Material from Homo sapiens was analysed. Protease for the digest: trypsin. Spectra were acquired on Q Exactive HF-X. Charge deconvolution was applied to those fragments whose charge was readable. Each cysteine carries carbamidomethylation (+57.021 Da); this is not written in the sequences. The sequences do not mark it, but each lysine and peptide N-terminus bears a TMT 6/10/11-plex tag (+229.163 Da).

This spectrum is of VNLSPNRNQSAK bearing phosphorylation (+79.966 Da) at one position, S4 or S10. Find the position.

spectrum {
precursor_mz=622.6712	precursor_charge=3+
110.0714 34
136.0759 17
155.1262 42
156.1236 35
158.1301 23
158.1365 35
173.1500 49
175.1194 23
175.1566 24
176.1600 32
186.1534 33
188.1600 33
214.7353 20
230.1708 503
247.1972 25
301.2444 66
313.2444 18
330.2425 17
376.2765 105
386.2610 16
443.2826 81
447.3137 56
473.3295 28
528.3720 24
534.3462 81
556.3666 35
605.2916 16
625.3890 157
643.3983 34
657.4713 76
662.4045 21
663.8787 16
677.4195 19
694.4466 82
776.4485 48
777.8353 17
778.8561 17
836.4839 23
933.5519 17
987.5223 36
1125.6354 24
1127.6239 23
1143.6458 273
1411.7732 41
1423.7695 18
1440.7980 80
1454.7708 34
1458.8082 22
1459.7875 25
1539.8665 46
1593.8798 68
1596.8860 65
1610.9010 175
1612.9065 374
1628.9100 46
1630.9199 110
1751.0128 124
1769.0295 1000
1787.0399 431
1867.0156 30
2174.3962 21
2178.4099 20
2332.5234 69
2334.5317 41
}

The site turns out to be S4: VNLS[Phospho]PNRNQSAK. S4, not S10, is consistent with y3 at 534.3462, y5 at 776.4485 and y8 at 1143.6458.

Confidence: very strong, 99%
Matched peaks: 230.17 (cleaved tag) | 1143.65 (y8) | 625.39 (b4-H3PO4) | 376.28 (y1) | 443.28 (b2) | 534.35 (y3) | 301.24 (a1) | 447.31 (y2) | 776.45 (y5) | 556.37 (b3) | 1125.64 (y8-H2O) | 528.37 (a3) | 836.48 (b6-H3PO4) | 662.40 (y4)